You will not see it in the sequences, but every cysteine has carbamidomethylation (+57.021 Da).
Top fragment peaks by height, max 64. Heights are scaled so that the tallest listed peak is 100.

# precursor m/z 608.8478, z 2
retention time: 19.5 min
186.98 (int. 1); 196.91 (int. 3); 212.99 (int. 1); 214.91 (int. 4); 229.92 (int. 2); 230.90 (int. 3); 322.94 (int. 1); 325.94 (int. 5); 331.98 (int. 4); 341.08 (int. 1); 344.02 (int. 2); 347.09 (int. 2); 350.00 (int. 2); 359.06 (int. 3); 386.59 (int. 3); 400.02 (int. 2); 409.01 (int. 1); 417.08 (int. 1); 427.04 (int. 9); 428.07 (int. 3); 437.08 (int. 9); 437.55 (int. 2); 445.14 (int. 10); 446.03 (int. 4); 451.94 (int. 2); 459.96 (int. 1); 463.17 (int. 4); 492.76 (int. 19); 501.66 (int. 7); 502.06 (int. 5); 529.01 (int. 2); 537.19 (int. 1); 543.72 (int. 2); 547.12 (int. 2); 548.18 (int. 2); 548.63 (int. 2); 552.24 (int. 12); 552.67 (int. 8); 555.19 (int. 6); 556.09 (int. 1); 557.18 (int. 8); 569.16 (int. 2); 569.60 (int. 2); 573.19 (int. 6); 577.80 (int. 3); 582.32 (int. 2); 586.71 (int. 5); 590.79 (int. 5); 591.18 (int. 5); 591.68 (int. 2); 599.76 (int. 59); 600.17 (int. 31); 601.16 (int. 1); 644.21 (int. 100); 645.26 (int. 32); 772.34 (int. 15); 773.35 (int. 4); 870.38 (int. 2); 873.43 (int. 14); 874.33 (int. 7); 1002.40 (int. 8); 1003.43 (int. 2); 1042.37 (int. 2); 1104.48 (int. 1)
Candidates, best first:
* LTETKPTVATR (confident, 99%)
Modifications: none
Molecular formula: C52H93N15O18
Mass error: -1.0 ppm
Intensity explained: 70%
Backbone bonds with an ion: 6 of 10
Order not fixed by the main ion series: P6-V8, A9-R11
Peak identities: y3 = 347.09; y6 = 644.21; y7 = 772.34; y8 = 873.43; y8++ = 437.08; y9 = 1002.40; y9++ = 501.66; y10++ = 552.24; b2 = 214.91; b4 = 445.14; b5 = 573.19; b8 = 870.38; y9-H2O++ = 492.76; b4-H2O = 427.04; b5-H2O = 555.19; precursor-H2O++ = 599.76; b4-H2O isotope = 428.07; y6 isotope = 645.26; y7 isotope = 773.35; y8 isotope = 874.33; y9 isotope = 1003.43

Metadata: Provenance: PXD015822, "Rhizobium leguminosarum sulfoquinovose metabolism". Species: Rhizobium cf. leguminosarum. Sample conditions: material: whole cell lysate; treatment: sulfoquinovose. Proteolytic enzyme: trypsin. MS instrument: LTQ Orbitrap Elite | fragmentation: CID. MS2 resolution: low (0.5 m/z tolerance).